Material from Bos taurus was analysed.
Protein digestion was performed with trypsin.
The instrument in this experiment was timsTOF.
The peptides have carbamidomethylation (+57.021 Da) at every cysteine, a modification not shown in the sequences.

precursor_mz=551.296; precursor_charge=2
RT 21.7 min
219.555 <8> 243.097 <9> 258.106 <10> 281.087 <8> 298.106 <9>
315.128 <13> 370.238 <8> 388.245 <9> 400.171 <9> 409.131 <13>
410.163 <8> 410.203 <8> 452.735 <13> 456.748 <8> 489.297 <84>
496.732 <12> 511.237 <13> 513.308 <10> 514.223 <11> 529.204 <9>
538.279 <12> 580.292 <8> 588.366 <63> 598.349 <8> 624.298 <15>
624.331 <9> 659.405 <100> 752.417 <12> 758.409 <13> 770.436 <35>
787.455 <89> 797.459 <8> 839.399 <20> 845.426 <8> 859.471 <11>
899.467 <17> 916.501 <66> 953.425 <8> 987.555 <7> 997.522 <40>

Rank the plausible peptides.
NAEQAVTQLK (high)

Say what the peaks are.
[(258.106, "internal EQ"), (298.106, "b3-NH3"), (315.128, "b3"), (388.245, "y3"), (489.297, "y4"), (514.223, "b5"), (588.366, "y5"), (659.405, "y6"), (770.436, "y7-NH3"), (787.455, "y7"), (899.467, "y8-NH3"), (916.501, "y8"), (987.555, "y9")]

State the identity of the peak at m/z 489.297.
m/z 489.297 is labelled y4, which refers to the last 4 residues (TQLK), charge 1+.

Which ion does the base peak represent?
m/z 659.405 represents y6, namely the last 6 residues (AVTQLK), charge 1+.

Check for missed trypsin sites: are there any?
No site was missed.

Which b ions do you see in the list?
b3 and b5.